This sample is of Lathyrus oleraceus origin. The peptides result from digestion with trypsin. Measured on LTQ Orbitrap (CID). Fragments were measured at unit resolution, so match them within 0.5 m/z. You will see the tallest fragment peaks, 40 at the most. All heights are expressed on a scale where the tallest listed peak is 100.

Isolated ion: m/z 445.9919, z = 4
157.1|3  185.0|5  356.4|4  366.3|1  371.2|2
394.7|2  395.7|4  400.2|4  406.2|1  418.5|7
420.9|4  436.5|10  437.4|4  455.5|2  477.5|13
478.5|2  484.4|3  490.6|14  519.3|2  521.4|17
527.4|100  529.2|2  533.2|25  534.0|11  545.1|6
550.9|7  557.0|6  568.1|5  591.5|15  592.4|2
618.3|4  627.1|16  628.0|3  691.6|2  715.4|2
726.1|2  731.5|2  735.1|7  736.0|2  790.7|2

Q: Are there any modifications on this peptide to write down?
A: No.

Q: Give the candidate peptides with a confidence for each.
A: LAQSEADILHEAVKEK (99%)

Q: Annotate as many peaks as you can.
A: y7 2+ = 420.9; y8 2+ = 477.5; y10 2+ = 591.5; y11 2+ = 627.1; y12 2+ = 691.6; y13 2+ = 735.1; y13 3+ = 490.6; y14 3+ = 533.2; b2 = 185.0; b4 = 400.2; b5 = 529.2; b7 = 715.4; y14-H2O 3+ or y14-NH3 3+ = 527.4

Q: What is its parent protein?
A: Annexin (KIW84_044884, A0A9D4XMD3, Pisum sativum), residues 165 to 180 (other genes whose proteins hold it: 1).

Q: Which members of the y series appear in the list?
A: y7, y8, y10, y11, y12, y13 and y14.